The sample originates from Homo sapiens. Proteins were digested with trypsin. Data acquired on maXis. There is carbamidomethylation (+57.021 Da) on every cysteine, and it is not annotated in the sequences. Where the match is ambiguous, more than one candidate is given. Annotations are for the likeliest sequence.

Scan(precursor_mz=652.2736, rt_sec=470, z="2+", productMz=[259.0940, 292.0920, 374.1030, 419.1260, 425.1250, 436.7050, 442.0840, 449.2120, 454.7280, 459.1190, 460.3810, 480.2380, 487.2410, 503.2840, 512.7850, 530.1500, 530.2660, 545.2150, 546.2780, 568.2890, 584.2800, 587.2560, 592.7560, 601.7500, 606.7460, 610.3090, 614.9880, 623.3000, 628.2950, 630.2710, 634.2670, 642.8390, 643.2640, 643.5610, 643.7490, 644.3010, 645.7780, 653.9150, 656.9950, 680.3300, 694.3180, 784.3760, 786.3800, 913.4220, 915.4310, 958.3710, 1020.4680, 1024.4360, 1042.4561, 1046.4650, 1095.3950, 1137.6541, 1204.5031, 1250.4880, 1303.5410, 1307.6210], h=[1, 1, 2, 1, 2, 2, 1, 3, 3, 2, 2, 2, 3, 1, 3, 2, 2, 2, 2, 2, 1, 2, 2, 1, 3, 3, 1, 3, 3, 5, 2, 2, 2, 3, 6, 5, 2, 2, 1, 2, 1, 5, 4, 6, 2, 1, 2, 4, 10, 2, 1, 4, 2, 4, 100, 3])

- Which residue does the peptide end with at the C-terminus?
  Arginine (R).

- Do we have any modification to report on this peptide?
  No reportable modification.

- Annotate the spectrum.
  610.3090 = y4, 784.3760 = y6, 913.4220 = y7, 1042.4561 = y8, 601.7500 = y9^2, 680.3300 = y5-NH3, 1024.4360 = y8-H2O, 592.7560 = y9-H2O^2, 643.2640 = p-H2O^2, 643.7490 = p-NH3^2, 1303.5410 = p

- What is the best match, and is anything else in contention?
  - TCEESSFCKR	99%

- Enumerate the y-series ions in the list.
  y4, y6, y7, y8 and y9.

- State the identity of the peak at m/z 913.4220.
  The signal at m/z 913.4220 corresponds to y7, namely the last 7 residues (ESSFCKR), charge 1+.

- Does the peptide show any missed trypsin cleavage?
  The number of missed sites is 1: after K9.